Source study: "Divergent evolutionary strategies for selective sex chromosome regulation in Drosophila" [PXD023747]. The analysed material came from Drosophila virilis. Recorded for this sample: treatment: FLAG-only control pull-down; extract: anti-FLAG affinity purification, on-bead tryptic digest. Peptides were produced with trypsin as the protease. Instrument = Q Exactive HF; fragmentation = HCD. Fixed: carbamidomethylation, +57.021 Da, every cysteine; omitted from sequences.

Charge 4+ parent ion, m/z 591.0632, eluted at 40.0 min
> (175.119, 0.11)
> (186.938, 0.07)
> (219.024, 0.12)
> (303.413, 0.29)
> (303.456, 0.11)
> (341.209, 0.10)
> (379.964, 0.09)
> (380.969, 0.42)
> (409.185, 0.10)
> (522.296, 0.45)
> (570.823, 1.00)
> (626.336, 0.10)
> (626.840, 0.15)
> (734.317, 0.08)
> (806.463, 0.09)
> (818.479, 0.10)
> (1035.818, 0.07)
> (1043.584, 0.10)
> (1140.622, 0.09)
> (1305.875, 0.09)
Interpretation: QQQHTQTQLQPPQHHQLKR [highly likely]
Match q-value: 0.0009
Source protein: Serine/arginine repetitive matrix protein 2 (Dvir\GJ13409, B4LBE3)
Location: 1242-1260
Residues whose order the peaks leave open: Q1-Q10, P12-Q13, H15-K18
Fragment ions:
- y_9^2, 570.823
- y_8^2, 522.296
- y_1, 175.119
- y_6, 818.479
- y_5^2, 341.209
- y_8, 1043.584
- y_10-17^2, 626.336
- b_6-17, 734.317